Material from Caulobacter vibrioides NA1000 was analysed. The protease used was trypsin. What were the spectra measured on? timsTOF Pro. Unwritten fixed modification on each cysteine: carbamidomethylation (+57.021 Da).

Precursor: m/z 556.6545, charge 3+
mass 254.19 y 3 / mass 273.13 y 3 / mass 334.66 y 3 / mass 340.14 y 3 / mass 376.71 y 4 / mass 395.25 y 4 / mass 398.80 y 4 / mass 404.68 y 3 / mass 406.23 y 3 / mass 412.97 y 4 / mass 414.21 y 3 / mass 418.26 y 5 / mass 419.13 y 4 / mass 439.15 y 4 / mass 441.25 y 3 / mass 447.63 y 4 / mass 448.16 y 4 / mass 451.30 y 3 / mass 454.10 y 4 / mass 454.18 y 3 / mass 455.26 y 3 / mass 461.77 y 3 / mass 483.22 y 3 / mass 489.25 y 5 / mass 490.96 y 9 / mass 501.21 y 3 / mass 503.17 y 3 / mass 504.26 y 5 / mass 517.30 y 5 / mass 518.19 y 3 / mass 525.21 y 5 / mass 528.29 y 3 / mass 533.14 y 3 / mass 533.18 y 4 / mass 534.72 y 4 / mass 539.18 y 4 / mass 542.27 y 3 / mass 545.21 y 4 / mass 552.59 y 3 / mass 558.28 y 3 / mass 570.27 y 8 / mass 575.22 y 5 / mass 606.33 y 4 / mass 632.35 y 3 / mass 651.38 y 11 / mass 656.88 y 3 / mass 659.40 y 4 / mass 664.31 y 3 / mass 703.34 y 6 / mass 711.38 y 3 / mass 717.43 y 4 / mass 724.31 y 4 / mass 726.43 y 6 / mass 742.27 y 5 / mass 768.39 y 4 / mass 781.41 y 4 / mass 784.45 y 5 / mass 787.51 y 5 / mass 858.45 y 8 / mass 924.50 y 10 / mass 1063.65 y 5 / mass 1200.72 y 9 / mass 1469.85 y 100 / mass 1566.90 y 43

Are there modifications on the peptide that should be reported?
No modification to report.

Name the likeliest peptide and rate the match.
TPPATHYLKQITGLK
How sure: 99%
Close rivals: none

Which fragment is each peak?
418.26  y4
659.40  y6 +QI
787.51  y7 +K
1063.65  y9 +YL
1200.72  y10 +H
651.38  y11^2+ +T
1469.85  y13 +PA
1566.90  y14 +P
726.43  y13-18^2+
414.21  HYL internal
504.26  PPATH internal
570.27  PATHY internal